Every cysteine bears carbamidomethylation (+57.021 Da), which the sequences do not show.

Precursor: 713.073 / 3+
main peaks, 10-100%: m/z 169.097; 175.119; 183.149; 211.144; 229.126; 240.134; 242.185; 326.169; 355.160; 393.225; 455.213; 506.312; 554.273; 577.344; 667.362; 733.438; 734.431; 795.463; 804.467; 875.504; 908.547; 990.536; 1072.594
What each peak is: 175.119 -> y1 | 393.225 -> y3 | 506.312 -> y4 | 577.344 -> y5 | 733.438 -> y7 | 804.467 -> y8 | 875.504 -> y9 | 990.536 -> y10 | 242.185 -> b2 | 795.463 -> b7 | 908.547 -> b8 | 667.362 -> b13++ | 229.126 -> y2-NH3 | 169.097 -> internal PA | 183.149 -> internal PL-CO | 211.144 -> internal PL | 240.134 -> internal PAA | 326.169 -> internal PLD | 355.160 -> internal PAAD | 455.213 -> internal PLDE
Proposed peptides:
#1 LKPLDEVLPAADAAGVAIFAR: 0.99
Monoisotopic mass: 2136.1943 Da
Share of listed intensity explained: 92%
Bonds covered: 11 of 20
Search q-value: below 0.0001
Measured neutral mass: 2136.197 Da

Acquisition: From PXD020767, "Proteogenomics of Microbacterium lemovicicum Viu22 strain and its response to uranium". Sample species: Microbacterium sp. LEw-1055. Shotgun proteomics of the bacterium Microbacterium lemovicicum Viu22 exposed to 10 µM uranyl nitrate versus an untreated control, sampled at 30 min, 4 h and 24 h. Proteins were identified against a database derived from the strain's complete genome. The sample: strain: Viu22. The digestion used trypsin. Tandem mass spectra were obtained on Q Exactive HF.